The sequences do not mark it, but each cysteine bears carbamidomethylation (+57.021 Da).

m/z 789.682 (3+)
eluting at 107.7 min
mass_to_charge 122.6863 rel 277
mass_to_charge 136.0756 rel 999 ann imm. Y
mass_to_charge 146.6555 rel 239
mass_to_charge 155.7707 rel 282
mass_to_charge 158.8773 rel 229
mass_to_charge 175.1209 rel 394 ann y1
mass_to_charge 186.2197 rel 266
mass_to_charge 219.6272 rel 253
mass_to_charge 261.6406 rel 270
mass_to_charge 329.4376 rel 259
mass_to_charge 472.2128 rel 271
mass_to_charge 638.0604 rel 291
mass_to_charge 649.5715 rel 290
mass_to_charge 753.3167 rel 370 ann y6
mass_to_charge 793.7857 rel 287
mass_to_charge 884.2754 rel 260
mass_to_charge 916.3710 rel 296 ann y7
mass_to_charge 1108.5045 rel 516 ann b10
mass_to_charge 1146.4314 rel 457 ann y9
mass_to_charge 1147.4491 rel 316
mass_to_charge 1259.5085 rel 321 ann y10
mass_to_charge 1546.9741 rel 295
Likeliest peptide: SGYQRPYGQALDDYQDGYDR
Confidence: 0.90
Modifications: none
Formula: C102H143N29O37
Monoisotopic mass: 2366.0200 Da
Intensity explained: 45%
Source protein: HMA domain-containing protein (LOC112283669, A0A2K1KDZ1)
Residues: 50-69
Taxon: Physcomitrium patens
Observed mass: 2366.024 Da
Residues whose order the peaks leave open: S1-A10, Q15-D19

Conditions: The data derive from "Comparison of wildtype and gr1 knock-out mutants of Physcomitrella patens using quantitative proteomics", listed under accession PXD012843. The sample was prepared from Physcomitrium patens. The study asks how loss of the plastid/mitochondrial glutathione reductase GR1 affects the moss proteome and redox balance. Wild-type background (redox sensor line) and gr1 knockout protonema were metabolically labelled with 15N and mixed, under low light or after 1 h of high light, with one label swap per light condition. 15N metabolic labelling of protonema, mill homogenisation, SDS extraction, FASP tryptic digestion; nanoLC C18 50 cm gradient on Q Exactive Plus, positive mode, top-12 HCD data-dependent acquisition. Conditions of this sample: material: protonema; treatment: high light; time: 1 h; mixed genotypes: wild type background (plastid roGFP2 sensor line) and gr1 knockout. Proteolytic enzyme: trypsin. Which fragmentation method? HCD.